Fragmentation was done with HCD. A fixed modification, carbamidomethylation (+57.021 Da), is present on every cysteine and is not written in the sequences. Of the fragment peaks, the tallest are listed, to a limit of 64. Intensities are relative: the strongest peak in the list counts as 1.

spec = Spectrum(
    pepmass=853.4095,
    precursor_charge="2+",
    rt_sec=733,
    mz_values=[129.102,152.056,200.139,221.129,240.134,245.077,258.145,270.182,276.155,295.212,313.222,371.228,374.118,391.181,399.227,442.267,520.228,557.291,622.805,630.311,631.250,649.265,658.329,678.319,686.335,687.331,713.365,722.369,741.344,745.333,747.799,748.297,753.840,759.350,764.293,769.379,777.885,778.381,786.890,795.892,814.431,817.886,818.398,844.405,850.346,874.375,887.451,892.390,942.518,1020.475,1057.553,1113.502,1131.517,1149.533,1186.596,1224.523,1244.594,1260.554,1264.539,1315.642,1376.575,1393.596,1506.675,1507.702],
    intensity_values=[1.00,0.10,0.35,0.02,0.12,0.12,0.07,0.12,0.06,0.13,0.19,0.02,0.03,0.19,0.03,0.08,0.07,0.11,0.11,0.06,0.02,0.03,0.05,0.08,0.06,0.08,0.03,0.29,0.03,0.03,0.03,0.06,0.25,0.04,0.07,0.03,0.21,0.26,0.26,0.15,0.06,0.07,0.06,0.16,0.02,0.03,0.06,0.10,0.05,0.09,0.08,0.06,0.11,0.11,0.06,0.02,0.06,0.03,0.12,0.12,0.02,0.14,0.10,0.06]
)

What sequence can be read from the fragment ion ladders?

Precursor record: m/z 853.4095 | charge 2+ | neutral mass 1704.804 Da.

Reading from the C-terminal end, the y series starts at water plus a proton (19.018):
y ion 391.181: +372.163 = a mass that would fit W + W
y ion 520.228: +129.047 = E
y ion 649.265: +129.037 = E
y ion 764.293: +115.028 = D
y ion 892.390: +128.097 = K
y ion 1020.475: +128.085 = K
y ion 1149.533: +129.058 = E
y ion 1393.596: +244.063 = possibly D + E
y ion 1506.675: +113.079 = L/I
From the end of the y ladder to the whole peptide (MH+): 199.14 = possibly A + K

Series: b; read from: N-terminus; start: a proton (1.007):
b2 200.139: +199.132 = possibly A + K
b3 313.222: +113.083 = L/I
b4 442.267: +129.045 = E
b5 557.291: +115.024 = D
b6 686.335: +129.044 = E
b7 814.431: +128.096 = K
b8 942.518: +128.087 = K
b9 1057.553: +115.035 = D
b10 1186.596: +129.043 = E
b11 1315.642: +129.046 = E
From the last b ion to the whole peptide (MH+, less water): 372.16 = a mass that would fit W + W

Putting the steps together: [199.132 Da]LEDEKKDEE[372.163 Da]. This is not a full sequence. L is written for L/I.

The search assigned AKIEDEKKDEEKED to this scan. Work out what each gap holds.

AK accounts for the 199.132 gap (calc. 199.132).
KED accounts for the 372.163 gap (calc. 372.164).
Total: 1704.805 Da calculated, 1704.804 Da from the precursor.

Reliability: 99%
Fragment ions:
391.181  y3+
520.228  y4+
649.265  y5+
764.293  y6+
892.390  y7+
1020.475  y8+
1149.533  y9+
1264.539  y10+
1393.596  y11+
1506.675  y12+
753.840  y12++
817.886  y13++
200.139  b2+
313.222  b3+
442.267  b4+
557.291  b5+
686.335  b6+
814.431  b7+
942.518  b8+
1057.553  b9+
1186.596  b10+
1315.642  b11+
658.329  b11++
722.369  b12++
786.890  b13++
245.077  y2-H2O+
631.250  y5-H2O+
874.375  y7-H2O+
1131.517  y9-H2O+
1376.575  y11-NH3+
745.333  y12-NH3++
295.212  b3-H2O+
713.365  b12-H2O++
777.885  b13-H2O++
778.381  b13-NH3++
844.405  p-H2O++
240.134  int(EK-H2O)
258.145  int(EK)
371.228  int(KIE)
374.118  int(EDE)